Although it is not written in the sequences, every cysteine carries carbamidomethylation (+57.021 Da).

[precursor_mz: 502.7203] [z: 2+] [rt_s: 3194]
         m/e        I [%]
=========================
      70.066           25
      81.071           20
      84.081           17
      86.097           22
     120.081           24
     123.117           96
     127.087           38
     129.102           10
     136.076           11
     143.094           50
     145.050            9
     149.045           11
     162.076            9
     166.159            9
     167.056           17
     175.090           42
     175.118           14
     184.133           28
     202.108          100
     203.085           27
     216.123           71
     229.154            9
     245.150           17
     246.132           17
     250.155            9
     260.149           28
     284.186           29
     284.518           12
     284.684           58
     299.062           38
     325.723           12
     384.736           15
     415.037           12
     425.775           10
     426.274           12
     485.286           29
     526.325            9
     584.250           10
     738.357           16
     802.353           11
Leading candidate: AMAFFM[Oxidation]DR
Confidence: 90%
Modifications: oxidation on M6 | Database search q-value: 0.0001 | Residues the ladder does not order: A1-M2, A3-F4, F5-D7
Annotation: 175.118 y1 | 584.250 y4 | 802.353 y6 | 203.085 b2 | 738.357 y6-CH4SO | 175.090 a2 | 246.132 a3 | 120.081 imm. F

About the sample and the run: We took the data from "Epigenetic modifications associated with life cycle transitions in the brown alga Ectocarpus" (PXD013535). Source organism: Ectocarpus siliculosus. Sample conditions: strain: Ec32; material: histones from isolated nuclei; extract: acid-extracted histones, SDS-PAGE gel band, protease digest. The digestion used trypsin. The measurements used Q Exactive HF-X as the mass spectrometer and HCD for fragmentation.